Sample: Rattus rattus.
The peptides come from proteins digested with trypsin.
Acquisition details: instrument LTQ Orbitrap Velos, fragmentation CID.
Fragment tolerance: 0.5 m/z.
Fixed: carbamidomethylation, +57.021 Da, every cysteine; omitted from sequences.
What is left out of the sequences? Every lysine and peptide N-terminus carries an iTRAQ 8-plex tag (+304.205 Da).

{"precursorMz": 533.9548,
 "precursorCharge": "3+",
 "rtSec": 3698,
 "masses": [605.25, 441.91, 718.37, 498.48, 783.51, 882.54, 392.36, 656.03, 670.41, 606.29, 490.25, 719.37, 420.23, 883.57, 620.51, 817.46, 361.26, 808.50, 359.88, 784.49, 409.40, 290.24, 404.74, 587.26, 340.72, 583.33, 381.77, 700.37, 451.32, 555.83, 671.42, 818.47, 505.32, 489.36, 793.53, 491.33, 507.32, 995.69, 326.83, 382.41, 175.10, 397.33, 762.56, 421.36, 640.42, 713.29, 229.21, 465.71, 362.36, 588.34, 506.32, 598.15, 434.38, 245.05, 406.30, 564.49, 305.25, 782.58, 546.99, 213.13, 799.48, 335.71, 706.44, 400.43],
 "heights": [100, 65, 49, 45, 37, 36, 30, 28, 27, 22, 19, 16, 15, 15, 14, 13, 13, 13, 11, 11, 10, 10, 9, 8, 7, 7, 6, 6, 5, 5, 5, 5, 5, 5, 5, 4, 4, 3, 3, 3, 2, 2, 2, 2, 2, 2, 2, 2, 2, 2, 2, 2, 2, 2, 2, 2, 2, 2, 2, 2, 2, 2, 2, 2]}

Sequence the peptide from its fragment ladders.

In neutral form, the 3+ precursor at m/z 533.9548 has a mass of 1598.843 Da.

y-ion series, C-terminus onward, starting at 19.018 (water plus a proton):
y1 175.10: +156.08 = R
y2 290.24: +115.14 = D
y3 361.26: +71.02 = A
y4 490.25: +128.99 = E
y5 605.25: +115.00 = D
y6 718.37: +113.12 = L/I
y7 817.46: +99.09 = V
Delta (MH+ - last y): 782.39 = an unassigned stretch

b ladder (N-terminus first), start = proton (1.007):
b1 406.30: +405.29 = T with the terminal +304.21
b2 507.32: +101.02 = T
b3 670.41: +163.09 = Y
b4 783.51: +113.10 = L/I
b5 882.54: +99.03 = V
b6 995.69: +113.15 = L/I

Match = TTYLVLDEADR, mass (calc.) = 1598.846 Da. Caveat: nothing in these steps tells L from I.

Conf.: confident
Assigned peaks: 175.10 = y1, 290.24 = y2, 359.88 = y6++, 361.26 = y3, 362.36 = y3 M+1, 392.36 = b4++, 406.30 = b1, 409.40 = y7++, 441.91 = b5++, 465.71 = y8++, 490.25 = y4, 491.33 = y4 M+1, 498.48 = b6++, 507.32 = b2, 555.83 = b7++, 587.26 = y5-H2O, 588.34 = y5-H2O M+1, 605.25 = y5, 606.29 = y5 M+1, 620.51 = b8++, 656.03 = b9++, 670.41 = b3, 671.42 = b3 M+1, 700.37 = y6-H2O, 718.37 = y6, 719.37 = y6 M+1, 783.51 = b4, 784.49 = b4 M+1, 817.46 = y7, 818.47 = y7 M+1, 882.54 = b5, 883.57 = b5 M+1, 995.69 = b6